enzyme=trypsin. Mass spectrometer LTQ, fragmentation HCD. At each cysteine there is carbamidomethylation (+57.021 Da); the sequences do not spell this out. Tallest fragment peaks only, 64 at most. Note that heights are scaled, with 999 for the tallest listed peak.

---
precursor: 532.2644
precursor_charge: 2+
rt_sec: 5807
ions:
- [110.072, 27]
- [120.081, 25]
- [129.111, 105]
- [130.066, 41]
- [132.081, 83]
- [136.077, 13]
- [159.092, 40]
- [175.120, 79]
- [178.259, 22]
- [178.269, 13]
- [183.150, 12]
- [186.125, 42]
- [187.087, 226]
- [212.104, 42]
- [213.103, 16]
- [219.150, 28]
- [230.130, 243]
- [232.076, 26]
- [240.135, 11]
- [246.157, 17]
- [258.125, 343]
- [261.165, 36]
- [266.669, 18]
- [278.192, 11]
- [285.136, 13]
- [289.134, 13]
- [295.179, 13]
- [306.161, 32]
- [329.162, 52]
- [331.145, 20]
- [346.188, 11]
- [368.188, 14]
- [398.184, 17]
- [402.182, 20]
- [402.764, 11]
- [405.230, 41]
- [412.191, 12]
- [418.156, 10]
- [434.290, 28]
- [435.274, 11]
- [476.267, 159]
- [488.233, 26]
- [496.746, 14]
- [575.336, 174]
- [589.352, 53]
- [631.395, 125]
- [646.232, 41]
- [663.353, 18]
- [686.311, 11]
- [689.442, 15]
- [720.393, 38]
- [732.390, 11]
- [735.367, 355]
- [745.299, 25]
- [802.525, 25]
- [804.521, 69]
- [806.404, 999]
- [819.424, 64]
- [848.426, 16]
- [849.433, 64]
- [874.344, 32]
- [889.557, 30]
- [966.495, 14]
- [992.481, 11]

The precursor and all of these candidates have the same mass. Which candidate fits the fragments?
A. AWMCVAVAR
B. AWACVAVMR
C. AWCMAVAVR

(B)
Ion matches (b and y): 6 for A, 12 for B and 6 for C.

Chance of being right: 0.99
Peak identities: 175.120 (y1), 306.161 (y2), 405.230 (y3), 476.267 (y4), 575.336 (y5), 735.367 (y6), 368.188 (y6^2+), 806.404 (y7), 992.481 (y8), 496.746 (y8^2+), 258.125 (b2), 329.162 (b3), 289.134 (y2-17), 488.233 (y8-17^2+), 230.130 (a2), 232.076 (int. AC), 331.145 (int. ACV), 402.182 (int. ACVA), 418.156 (int. WAC), 159.092 (imm(W))